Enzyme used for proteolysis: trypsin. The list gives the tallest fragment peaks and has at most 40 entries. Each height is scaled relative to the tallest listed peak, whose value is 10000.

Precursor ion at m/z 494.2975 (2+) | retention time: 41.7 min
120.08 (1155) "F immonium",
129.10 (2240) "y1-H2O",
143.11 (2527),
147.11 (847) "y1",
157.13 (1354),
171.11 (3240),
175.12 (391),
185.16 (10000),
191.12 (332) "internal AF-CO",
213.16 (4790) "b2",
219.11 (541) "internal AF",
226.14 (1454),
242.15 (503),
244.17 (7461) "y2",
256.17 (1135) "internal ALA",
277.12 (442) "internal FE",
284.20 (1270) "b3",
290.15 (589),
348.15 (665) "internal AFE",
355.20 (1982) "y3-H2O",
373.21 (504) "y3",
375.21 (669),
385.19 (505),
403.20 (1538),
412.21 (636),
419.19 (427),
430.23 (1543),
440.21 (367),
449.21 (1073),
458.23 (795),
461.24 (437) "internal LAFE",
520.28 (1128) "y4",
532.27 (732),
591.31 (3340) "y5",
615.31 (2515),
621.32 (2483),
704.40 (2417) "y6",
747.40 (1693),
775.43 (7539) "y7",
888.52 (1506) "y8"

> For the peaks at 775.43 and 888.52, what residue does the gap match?
The two peaks differ by 113.09; this matches leucine or isoleucine (L/I), residue mass 113.08.

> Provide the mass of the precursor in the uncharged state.
Subtract 1.00728 from the m/z and multiply the result by 2: 986.580 Da.

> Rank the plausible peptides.
VLALAFEPK, probability 99%

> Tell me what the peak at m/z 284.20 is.
m/z 284.20, ion b3, the first 3 residues (VLA), charge 1+.